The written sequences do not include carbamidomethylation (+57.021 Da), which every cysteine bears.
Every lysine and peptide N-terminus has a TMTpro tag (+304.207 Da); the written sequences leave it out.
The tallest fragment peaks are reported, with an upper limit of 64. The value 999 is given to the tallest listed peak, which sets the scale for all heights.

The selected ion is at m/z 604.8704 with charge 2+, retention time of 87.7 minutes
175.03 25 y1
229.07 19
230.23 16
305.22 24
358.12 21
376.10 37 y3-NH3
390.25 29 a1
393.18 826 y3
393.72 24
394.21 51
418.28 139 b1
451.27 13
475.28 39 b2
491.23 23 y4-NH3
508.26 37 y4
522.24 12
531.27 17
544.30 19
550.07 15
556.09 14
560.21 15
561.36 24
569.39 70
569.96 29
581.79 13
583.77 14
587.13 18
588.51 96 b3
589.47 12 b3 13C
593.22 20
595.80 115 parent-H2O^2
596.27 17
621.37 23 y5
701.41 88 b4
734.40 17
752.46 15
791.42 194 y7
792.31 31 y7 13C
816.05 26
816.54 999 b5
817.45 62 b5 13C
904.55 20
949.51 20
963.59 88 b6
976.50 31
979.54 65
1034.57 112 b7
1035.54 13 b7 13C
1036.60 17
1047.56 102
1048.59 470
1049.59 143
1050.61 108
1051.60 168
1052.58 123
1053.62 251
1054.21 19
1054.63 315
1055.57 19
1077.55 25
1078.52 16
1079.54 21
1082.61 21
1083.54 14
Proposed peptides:
- LGLIDFAR 99%
PTMs: only the fixed ones | Molecular formula: C50[13C]7H94N12[15N]2O14 | Error: +1.1 ppm | Intensity explained: 55% | From protein: Ribose ABC transport system, ATP-binding protein RbsA (KY5_7371c, A0A291QL01) | Residues: 107-114 | Neutral mass: 1207.726 Da | Order not shown by the fragments: none

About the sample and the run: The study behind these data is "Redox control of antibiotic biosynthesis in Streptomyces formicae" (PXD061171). The sample comes from Streptomyces formicae. The protein sample was treated with trypsin for digestion. Instrument = Orbitrap Eclipse; fragmentation = CID. The fragment scans are low resolution (about ±0.5 m/z).